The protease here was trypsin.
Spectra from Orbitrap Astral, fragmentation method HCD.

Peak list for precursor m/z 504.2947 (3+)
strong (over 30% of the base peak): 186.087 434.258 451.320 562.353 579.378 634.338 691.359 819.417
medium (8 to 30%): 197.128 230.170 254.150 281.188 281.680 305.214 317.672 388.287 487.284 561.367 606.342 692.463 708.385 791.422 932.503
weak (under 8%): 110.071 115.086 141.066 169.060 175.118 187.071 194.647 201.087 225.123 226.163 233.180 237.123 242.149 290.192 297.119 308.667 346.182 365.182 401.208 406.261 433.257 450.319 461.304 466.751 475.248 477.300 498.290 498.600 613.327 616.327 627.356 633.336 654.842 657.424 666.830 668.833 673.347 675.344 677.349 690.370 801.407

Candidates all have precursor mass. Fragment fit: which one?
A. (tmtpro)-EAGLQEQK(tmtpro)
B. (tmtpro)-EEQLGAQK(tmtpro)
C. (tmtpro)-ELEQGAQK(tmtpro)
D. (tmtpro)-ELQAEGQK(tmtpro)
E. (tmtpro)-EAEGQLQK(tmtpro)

E
b and y ions matched: 6 for A, 7 for B, 6 for C, 6 for D and 10 for E.

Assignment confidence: 99%
Annotation:
451.320,y_1+ +K(tmtpro)
226.163,y_1++
579.378,y_2+ +Q
290.192,y_2++
692.463,y_3+ +L
434.258,b_1+ +(tmtpro)-E
634.338,b_3+ +AE
691.359,b_4+ +G
819.417,b_5+ +Q
932.503,b_6+ +L
561.367,y_2-H2O+
562.353,y_2-NH3+
281.680,y_2-NH3++
487.284,b_2-H2O+
616.327,b_3-H2O+
673.347,b_4-H2O+
801.407,b_5-H2O+
406.261,a_1+
477.300,a_2+
606.342,a_3+
791.422,a_5+
498.290,parent-H2O+++
169.060,EG-H2O internal
186.087,GQ internal
187.071,EG internal
201.087,AE internal
242.149,QL internal
305.214,cleaved tag